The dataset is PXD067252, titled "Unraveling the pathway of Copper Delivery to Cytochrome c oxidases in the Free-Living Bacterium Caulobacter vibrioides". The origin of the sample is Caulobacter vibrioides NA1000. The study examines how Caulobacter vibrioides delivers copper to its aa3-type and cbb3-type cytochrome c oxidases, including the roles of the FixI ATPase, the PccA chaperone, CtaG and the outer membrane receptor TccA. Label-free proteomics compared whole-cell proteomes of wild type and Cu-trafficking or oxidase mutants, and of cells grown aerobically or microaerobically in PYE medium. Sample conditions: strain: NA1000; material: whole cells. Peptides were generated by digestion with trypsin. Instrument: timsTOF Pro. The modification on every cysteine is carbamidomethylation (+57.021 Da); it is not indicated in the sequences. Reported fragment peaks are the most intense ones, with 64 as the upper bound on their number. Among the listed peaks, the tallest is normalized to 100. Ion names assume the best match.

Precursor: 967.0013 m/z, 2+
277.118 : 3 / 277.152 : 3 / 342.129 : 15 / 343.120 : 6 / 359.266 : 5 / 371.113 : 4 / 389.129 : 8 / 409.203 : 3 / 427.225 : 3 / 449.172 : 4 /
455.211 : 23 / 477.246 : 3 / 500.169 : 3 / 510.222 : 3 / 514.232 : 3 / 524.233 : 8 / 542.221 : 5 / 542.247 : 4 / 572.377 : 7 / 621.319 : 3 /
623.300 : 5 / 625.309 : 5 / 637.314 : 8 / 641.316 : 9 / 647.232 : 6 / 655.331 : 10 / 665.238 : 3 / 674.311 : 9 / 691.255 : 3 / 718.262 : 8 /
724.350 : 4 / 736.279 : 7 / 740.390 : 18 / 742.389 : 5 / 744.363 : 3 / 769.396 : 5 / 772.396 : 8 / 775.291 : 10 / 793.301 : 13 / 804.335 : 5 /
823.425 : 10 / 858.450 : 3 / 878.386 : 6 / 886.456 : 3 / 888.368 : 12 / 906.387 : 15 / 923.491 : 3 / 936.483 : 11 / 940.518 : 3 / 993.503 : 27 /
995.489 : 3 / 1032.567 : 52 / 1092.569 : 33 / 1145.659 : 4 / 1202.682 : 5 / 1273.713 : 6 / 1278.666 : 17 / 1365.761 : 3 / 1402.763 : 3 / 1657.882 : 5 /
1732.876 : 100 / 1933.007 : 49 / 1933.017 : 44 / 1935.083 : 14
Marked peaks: 936.483 y8; 993.503 y9 +G; 1092.569 y10 +V; 1278.666 y12 +SV; 1732.876 y16; 542.247 b5; 655.331 b6 +I; 524.233 b5-H2O; 637.314 b6-H2O; 724.350 b7-H2O; 823.425 b8-H2O; 1933.007 parent; 342.129 internal PDE; 455.211 internal PDEI; 641.316 internal PDEISV
Match: TVPDEISVVGFDDISLAR (probable)
Modified residues: none; Elemental formula: C85H137N21O30; Mass error: +2.1 ppm; Observed mass: 1931.988 Da